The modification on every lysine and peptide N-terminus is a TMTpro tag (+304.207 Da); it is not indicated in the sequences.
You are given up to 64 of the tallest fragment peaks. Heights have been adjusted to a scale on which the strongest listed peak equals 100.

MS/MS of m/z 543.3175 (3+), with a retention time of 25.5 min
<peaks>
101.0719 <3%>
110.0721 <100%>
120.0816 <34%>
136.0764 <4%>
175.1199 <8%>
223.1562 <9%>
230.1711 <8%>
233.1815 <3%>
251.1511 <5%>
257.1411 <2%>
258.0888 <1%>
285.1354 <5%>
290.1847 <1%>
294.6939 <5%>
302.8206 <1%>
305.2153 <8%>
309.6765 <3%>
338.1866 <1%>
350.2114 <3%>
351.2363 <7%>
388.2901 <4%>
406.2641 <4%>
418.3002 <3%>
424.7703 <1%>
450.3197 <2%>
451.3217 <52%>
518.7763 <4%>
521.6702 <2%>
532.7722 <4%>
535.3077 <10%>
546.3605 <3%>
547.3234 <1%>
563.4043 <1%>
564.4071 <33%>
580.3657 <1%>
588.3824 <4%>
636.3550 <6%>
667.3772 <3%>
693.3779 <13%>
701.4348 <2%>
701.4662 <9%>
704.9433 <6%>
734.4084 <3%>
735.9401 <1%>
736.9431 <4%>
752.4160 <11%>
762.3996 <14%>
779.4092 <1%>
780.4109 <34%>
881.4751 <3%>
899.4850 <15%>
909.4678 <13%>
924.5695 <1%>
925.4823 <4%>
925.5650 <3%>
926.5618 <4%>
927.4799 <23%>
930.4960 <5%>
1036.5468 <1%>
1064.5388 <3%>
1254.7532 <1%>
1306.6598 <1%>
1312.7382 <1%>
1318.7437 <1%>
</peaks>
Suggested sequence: TETGSFHIK
Assignment confidence: confident
Calculated mass: 1626.9227 Da | Error: +4.9 ppm | Intensity explained: 79% | Cleavages seen: 8 of 8 | Protein match: Integrin beta-4 (Itgb4, A2A863) | Taxon: Mus musculus | Precursor neutral mass: 1626.931 Da
Fragment matches:
110.0721	immonium H
120.0816	immonium F
223.1562	int(HI-CO)
251.1511	int(HI)
257.1411	int(FH-CO)
285.1354	int(FH)
305.2153	whole tag
351.2363	y3 2+
406.2641	b1
424.7703	y4 2+
451.3217	y1
532.7722	b7 2+
535.3077	b2
547.3234	y7 2+
564.4071	y2
636.3550	b3
693.3779	b4
701.4662	y3
752.4160	a5
762.3996	b5-H2O
780.4109	b5
899.4850	a6
909.4678	b6-H2O
927.4799	b6
1036.5468	a7
1064.5388	b7

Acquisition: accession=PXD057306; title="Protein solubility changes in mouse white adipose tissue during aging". The sample comes from Mus musculus. Conditions of this sample: run type: fraction series; material: white adipose tissue; fraction: basic pH reverse phase fraction 34. Proteins were cut into peptides with trypsin. Spectra were recorded on Q Exactive HF using HCD fragmentation.